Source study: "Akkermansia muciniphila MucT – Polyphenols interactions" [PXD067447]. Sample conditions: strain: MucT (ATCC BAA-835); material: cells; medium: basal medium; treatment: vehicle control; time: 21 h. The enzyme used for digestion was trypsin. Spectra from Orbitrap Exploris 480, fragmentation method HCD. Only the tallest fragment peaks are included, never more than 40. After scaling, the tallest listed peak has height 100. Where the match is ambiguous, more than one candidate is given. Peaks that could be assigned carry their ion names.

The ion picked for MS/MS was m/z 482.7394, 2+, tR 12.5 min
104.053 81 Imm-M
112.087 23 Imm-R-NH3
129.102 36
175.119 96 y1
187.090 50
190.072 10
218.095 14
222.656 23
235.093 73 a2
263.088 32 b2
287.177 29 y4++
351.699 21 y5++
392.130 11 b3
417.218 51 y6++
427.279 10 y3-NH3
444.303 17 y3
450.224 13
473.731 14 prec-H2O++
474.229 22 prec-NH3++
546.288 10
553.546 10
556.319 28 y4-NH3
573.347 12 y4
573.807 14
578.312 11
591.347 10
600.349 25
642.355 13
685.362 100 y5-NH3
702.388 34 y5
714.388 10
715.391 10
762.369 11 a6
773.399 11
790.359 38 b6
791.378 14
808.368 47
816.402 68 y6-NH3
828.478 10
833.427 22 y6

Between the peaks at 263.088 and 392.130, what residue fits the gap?
The peaks are 129.042 apart, matching glutamate (E) with residue mass 129.043.

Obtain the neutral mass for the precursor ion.
963.464 Da, from (m/z − 1.00728) × 2.

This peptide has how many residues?
It contains 7 residues.

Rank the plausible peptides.
MMEELRR (confidence 99%)